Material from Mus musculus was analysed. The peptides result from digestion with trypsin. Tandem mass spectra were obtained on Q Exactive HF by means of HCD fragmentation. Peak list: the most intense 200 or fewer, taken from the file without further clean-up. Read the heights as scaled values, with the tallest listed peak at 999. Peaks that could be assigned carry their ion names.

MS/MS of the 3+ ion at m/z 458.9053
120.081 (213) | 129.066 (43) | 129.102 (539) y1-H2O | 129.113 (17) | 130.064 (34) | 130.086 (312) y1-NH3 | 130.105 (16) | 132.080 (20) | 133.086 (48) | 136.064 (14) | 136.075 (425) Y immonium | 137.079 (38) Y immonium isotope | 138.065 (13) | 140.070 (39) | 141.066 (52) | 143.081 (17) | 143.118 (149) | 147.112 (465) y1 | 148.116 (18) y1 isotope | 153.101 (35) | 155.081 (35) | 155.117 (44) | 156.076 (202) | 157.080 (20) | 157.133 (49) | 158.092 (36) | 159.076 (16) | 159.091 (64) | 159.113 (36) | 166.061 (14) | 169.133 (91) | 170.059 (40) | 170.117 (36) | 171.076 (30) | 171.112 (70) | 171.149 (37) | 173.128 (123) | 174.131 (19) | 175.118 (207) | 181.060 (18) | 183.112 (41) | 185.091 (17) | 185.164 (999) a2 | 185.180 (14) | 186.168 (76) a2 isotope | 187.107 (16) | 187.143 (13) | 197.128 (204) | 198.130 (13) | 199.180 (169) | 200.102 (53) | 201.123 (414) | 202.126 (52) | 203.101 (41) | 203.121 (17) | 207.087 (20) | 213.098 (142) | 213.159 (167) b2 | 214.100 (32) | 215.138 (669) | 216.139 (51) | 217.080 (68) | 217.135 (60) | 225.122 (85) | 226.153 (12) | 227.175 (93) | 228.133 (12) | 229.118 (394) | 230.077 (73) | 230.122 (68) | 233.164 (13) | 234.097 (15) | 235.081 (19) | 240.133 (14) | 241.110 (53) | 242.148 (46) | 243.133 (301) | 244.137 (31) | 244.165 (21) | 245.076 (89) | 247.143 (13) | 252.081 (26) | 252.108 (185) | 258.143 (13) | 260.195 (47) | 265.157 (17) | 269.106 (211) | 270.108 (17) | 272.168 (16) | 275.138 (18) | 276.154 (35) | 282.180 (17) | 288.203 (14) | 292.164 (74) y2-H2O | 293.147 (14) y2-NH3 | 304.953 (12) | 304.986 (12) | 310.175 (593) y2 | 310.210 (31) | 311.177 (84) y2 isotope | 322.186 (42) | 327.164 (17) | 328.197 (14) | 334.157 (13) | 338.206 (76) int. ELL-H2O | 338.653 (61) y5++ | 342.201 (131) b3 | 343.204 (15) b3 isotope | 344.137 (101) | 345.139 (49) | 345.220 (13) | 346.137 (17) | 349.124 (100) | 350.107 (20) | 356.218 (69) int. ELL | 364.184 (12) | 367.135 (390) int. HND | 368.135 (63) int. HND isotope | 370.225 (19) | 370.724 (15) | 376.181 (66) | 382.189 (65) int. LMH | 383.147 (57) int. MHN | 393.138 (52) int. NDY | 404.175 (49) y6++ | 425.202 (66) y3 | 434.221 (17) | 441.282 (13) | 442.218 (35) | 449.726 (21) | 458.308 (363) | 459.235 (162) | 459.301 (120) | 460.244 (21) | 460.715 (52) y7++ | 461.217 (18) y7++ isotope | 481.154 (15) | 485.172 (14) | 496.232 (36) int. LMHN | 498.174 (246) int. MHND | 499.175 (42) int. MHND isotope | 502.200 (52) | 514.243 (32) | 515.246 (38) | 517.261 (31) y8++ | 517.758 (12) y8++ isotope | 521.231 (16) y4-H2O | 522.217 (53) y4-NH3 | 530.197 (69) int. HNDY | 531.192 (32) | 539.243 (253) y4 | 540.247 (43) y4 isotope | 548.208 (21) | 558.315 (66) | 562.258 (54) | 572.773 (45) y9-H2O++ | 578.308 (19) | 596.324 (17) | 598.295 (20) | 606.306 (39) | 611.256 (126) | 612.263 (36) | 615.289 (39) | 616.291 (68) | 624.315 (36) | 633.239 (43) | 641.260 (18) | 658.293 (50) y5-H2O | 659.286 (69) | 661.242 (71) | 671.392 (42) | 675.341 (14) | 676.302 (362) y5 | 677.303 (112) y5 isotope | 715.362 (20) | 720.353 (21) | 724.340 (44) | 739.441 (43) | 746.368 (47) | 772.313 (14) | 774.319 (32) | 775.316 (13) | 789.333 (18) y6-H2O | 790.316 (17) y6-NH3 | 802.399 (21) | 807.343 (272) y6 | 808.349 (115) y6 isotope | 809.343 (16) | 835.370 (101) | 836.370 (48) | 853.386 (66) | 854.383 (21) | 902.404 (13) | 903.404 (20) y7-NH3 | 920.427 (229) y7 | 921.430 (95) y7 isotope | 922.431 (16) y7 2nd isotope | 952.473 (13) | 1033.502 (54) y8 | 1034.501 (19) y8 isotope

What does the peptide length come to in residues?
Number of residues: 11.

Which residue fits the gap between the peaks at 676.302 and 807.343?
The spacing of 131.041 matches methionine (M), whose residue mass is 131.040.

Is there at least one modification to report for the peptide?
Negative.

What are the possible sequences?
LVELLMHNDYK, probability 0.99

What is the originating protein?
Importin subunit alpha-5 (Kpna1, Q60960), residues 301 to 311 (other genes whose proteins hold it: 1).